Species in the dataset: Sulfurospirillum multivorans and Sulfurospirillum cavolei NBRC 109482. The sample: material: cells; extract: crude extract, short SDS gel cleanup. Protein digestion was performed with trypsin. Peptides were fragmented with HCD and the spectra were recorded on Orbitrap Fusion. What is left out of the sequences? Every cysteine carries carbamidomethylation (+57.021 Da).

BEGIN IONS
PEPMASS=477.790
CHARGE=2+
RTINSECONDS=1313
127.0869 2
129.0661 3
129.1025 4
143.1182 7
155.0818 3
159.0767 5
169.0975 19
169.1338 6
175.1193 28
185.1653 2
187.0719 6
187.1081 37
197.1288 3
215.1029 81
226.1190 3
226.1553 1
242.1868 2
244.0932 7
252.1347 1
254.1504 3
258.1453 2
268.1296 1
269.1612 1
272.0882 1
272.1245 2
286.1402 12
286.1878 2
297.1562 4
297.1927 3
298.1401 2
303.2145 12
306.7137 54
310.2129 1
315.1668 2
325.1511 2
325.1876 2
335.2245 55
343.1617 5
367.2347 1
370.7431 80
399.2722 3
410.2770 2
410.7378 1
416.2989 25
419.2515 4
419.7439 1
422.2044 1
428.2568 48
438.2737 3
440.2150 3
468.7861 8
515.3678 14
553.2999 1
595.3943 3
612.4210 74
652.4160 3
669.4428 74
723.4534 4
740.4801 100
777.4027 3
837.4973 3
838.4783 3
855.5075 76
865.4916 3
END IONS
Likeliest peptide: VDAGPVLKR (confidence 99%)
Modifications: none
Elemental formula: C42H75N13O12
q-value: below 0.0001
Measured neutral mass: 953.565 Da
Order not shown by the fragments: none
Fragment ions: 740.4801 y7 | 215.1029 b2 | 370.7431 y7^2+ | 855.5075 y8 | 669.4428 y6 | 612.4210 y5 | 335.2245 y6^2+ | 306.7137 y5^2+ | 428.2568 y8^2+ | 187.1081 a2 | 175.1193 y1 | 416.2989 y3 | 515.3678 y4 | 286.1402 b3 | 303.2145 y2 | 468.7861 precursor-H2O^2+ | 244.0932 internal DAG | 169.1338 internal PV-CO | 187.0719 internal DA | 159.0767 internal DA-CO | 343.1617 b4 | 723.4534 y7-NH3 | 419.2515 y8-H2O^2+ | 197.1288 internal PV | 155.0818 internal GP | 595.3943 y5-NH3 | 254.1504 internal GPV | 652.4160 y6-NH3 | 837.4973 y8-H2O | 226.1190 internal AGP | 129.0661 internal AG | 838.4783 y8-NH3 | 399.2722 y3-NH3 | 440.2150 b5 | 325.1876 internal AGPV | 127.0869 internal GP-CO | 286.1878 y2-NH3 | 242.1868 internal LK | 325.1511 b4-H2O | 315.1668 a4 | 258.1453 a3 | 268.1296 b3-H2O | 419.7439 y8-NH3^2+ | 310.2129 internal PVL | 422.2044 b5-H2O | 367.2347 internal GPVL